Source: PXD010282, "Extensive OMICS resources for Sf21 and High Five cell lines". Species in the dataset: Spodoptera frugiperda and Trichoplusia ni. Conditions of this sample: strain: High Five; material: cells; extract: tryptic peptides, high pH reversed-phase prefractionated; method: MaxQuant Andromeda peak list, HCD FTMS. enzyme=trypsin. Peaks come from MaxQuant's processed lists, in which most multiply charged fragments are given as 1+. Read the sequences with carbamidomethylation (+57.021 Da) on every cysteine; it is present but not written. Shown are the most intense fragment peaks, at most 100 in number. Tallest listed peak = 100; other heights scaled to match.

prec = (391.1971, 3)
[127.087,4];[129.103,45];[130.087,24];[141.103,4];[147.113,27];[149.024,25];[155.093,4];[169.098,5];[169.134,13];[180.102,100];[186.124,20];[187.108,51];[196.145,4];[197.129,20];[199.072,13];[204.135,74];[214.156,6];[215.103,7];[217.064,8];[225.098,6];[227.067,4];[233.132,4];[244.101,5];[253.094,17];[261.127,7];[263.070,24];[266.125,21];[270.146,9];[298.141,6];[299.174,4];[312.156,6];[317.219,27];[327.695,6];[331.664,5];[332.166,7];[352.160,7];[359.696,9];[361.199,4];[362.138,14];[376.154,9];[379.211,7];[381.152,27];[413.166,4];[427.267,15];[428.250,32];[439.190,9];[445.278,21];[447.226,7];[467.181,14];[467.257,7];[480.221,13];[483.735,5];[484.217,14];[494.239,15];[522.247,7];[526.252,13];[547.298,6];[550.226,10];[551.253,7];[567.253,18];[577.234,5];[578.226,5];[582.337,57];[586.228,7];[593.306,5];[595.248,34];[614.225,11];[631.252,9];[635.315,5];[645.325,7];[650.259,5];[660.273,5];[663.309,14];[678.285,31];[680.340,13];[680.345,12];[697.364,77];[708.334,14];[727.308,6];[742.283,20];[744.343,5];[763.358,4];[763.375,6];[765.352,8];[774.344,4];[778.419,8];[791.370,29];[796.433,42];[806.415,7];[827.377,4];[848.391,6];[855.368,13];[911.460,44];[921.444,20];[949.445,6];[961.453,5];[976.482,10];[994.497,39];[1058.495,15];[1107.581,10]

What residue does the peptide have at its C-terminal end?
K, that is, lysine.

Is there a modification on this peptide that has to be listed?
Yes, the peptide carries oxidation on M2.

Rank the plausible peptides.
LM[Oxidation]DVDHQIGK (confidence 99%)

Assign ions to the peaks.
129.103 → y1-H2O
130.087 → y1-NH3
147.113 → y1
186.124 → y2-H2O
187.108 → y2-NH3
197.129 → b2-CH4SO
204.135 → y2
233.132 → a2
261.127 → b2
299.174 → int. QIG
312.156 → b3-CH4SO
317.219 → y3
352.160 → int. VDH
362.138 → int. M[Oxidation]DV
376.154 → b3
379.211 → int. HQI
381.152 → int. DHQ
427.267 → y4-H2O
428.250 → y4-NH3
445.278 → y4
447.226 → y8-H2O++
480.221 → int. VDHQ
494.239 → int. DHQI
526.252 → b5-CH4SO
582.337 → y5
663.309 → b6-CH4SO
680.340 → y6-NH3
697.364 → y6
727.308 → b6
778.419 → y7-H2O
791.370 → b7-CH4SO
796.433 → y7
827.377 → a7
855.368 → b7
911.460 → y8
994.497 → y9-CH4SO
1058.495 → y9